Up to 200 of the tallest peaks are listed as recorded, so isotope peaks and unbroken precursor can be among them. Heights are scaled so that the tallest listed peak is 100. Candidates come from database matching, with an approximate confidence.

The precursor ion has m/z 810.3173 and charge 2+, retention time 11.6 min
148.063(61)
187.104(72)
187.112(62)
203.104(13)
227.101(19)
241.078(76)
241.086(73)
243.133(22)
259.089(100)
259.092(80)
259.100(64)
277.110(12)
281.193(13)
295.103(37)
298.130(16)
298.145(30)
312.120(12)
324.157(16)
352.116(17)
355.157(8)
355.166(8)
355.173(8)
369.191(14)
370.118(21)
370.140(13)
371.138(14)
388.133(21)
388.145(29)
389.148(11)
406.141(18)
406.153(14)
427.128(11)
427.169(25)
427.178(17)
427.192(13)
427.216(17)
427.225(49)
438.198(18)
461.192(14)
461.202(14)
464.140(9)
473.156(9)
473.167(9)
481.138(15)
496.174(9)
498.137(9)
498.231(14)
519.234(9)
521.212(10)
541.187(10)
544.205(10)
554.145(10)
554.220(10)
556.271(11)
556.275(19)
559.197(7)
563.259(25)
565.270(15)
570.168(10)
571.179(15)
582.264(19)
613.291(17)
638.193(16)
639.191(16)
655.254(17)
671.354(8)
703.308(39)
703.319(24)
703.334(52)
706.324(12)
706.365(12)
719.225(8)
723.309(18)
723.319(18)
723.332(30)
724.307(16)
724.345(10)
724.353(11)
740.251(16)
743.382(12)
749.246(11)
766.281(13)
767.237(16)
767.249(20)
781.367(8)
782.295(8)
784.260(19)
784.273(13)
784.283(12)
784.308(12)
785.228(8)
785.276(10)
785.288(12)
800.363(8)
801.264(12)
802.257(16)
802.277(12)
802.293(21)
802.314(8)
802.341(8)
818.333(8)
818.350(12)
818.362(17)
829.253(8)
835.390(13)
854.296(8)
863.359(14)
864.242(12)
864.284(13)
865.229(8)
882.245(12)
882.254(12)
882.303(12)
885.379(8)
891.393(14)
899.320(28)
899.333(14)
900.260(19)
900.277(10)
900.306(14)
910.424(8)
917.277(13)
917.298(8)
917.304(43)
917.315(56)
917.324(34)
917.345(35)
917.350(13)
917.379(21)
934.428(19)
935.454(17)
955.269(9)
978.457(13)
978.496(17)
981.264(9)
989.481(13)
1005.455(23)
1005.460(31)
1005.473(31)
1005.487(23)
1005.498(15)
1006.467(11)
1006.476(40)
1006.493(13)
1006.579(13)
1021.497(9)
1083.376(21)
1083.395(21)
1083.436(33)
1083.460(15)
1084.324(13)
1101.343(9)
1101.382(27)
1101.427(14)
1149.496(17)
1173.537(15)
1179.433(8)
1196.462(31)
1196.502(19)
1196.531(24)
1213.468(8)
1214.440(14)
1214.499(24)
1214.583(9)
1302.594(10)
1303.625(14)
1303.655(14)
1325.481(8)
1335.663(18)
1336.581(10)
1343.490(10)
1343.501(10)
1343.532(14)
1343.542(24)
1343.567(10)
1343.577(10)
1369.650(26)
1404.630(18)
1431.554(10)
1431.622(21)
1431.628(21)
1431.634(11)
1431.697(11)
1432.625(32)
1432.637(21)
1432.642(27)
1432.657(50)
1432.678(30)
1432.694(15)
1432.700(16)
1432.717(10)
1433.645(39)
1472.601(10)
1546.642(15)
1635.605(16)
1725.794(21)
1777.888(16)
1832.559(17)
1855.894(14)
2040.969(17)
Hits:
1. EEADNNEDPSIEEE (near certain)
Formula: C63H94N16O34
Mass error: +5.1 ppm
Backbone bonds with an ion: 8 of 13
Protein match: Keratinocyte-associated transmembrane protein 2 (KCT2, Q8NC54)
Residues: 114-127
Explained peaks: 148.063 y1, 277.110 y2, 406.141 y3, 519.234 y4, 703.319 y6, 818.362 y7, 259.092 b2, 559.197 b5, 802.293 b7, 917.315 b8, 1101.382 b10, 1214.499 b11, 1343.532 b12, 1472.601 b13, 388.133 y3-H2O, 800.363 y7-H2O, 241.078 b2-H2O, 312.120 b3-H2O, 541.187 b5-H2O, 655.254 b6-H2O, 784.260 b7-H2O, 785.288 b7-NH3, 899.320 b8-H2O, 900.260 b8-NH3, 1083.395 b10-H2O, 1196.462 b11-H2O, 1325.481 b12-H2O, 427.225 int. PSIE, 473.167 int. DNNE, 556.271 int. PSIEE

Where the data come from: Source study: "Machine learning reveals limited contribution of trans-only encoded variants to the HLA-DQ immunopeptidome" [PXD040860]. Organism: Homo sapiens. Recorded for this sample: run type: fraction series; strain: IHW09031; material: HLA-homozygous B lymphoblastoid cells; medium: RPMI with 15% fetal bovine serum and sodium pyruvate; extract: HLA-DQ-bound peptides (SPVL3 antibody affinity eluate); fraction: RP-HPLC fraction 16. The peptides were not produced by a protease digestion step. Source instrument: TripleTOF 5600.